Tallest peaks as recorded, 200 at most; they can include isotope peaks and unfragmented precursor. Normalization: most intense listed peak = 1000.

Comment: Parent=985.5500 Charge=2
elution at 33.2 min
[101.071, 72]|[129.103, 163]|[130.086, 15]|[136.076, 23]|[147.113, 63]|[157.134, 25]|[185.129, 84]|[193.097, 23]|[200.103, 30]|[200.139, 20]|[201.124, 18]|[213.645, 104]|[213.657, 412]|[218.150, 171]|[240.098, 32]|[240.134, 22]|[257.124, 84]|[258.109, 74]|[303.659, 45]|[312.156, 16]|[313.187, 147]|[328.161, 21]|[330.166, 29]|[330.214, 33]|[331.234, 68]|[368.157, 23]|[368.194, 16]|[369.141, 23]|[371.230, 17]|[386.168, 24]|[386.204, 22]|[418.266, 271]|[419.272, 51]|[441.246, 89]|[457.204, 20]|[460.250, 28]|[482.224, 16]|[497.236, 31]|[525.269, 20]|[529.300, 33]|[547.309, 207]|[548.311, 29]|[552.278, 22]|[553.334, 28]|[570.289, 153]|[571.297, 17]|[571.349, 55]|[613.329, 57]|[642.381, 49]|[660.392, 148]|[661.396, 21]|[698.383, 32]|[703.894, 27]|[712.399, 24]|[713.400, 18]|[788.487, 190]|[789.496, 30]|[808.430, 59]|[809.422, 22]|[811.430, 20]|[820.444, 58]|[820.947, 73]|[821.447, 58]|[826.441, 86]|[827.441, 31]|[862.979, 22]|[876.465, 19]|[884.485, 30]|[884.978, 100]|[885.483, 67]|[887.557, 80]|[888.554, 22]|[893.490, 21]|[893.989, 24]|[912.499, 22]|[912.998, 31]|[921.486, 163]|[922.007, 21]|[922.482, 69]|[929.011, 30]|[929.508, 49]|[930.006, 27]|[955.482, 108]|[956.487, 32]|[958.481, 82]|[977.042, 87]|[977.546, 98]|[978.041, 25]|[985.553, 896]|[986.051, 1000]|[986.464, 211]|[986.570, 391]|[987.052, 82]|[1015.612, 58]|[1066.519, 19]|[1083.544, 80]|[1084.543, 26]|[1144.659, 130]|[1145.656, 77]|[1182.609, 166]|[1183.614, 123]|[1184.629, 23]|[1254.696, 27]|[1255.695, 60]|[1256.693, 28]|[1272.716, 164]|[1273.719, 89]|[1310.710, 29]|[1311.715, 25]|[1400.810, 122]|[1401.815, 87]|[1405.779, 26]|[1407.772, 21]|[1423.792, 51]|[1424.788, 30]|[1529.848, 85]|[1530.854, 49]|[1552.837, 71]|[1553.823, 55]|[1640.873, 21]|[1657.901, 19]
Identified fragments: 101.071 (imm Q), 129.103 (y1-H2O), 130.086 (y1-NH3), 147.113 (y1), 157.134 (a2), 185.129 (b2), 200.103 (internal AQ), 200.139 (y2-H2O), 201.124 (y2-NH3), 218.150 (y2), 240.098 (internal QE-H2O), 257.124 (internal QQ), 258.109 (internal QE), 312.156 (internal IES-H2O), 313.187 (b3), 328.161 (internal AQQ), 330.166 (internal IES), 331.234 (y3), 368.157 (internal QQE-H2O), 368.194 (internal QEK-H2O), 371.230 (internal KIE), 386.168 (internal QQE), 386.204 (internal QEK), 418.266 (y4), 419.272 (y4 13C), 441.246 (b4), 457.204 (internal AQQE), 529.300 (y5-H2O), 547.309 (y5), 548.311 (y5 13C), 552.278 (b5-H2O), 570.289 (b5), 571.297 (b5 13C), 642.381 (y6-H2O), 660.392 (y6), 661.396 (y6 13C), 698.383 (b6), 712.399 (b12 2+), 788.487 (y7), 789.496 (y7 13C), 808.430 (b7-H2O), 809.422 (b7-NH3), 811.430 (b14-H2O 2+), 820.444 (b14 2+), 820.947 (y14-NH3 2+), 821.447 (y14-NH3 2+ 13C), 826.441 (b7), 827.441 (b7 13C), 884.485 (y15-H2O 2+), 884.978 (y15-NH3 2+), 885.483 (y15-NH3 2+ 13C), 887.557 (y8), 888.554 (y8 13C), 893.490 (y15 2+), 893.989 (y15 2+ 13C), 912.499 (b16 2+), 912.998 (b16 2+ 13C), 929.011 (y16 2+), 929.508 (y16 2+ 13C), 930.006 (y16 2+ 13C2), 955.482 (b8), 956.487 (b8 13C), 977.042 (precursor-NH3 2+), 977.546 (precursor-NH3 2+ 13C), 978.041 (precursor-NH3 2+ 13C2), 985.553 (precursor 2+), 986.051 (precursor 2+ 13C), 1015.612 (y9), 1066.519 (b9-NH3), 1083.544 (b9), 1084.543 (b9 13C), 1144.659 (y10), 1145.656 (y10 13C), 1182.609 (b10), 1183.614 (b10 13C), 1254.696 (y11-H2O), 1255.695 (y11-NH3), 1256.693 (y11-NH3 13C), 1272.716 (y11), 1273.719 (y11 13C), 1310.710 (b11), 1311.715 (b11 13C), 1400.810 (y12), 1401.815 (y12 13C), 1405.779 (b12-H2O), 1423.792 (b12), 1424.788 (b12 13C), 1529.848 (y13), 1530.854 (y13 13C), 1552.837 (b13), 1640.873 (y14-NH3), 1657.901 (y14)
Best candidate: LAQQEKQEQVKIESLAK
ID confidence: very strong, 99%
Modified residues: none; Chemical formula: C85H148N24O29; Error: +0.5 ppm; Backbone bonds with an ion: 16 of 16; Protein match: MICOS complex subunit MIC60 (IMMT, Q16891); Neutral mass: 1969.085 Da

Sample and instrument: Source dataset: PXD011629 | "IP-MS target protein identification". The sample: material: SDS-PAGE gel band of immunoprecipitate; treatment: immunoprecipitation with monoclonal antibody; extract: antibody pull-down, in-gel digest. Protease for the digest: trypsin. Fragmentation used: HCD.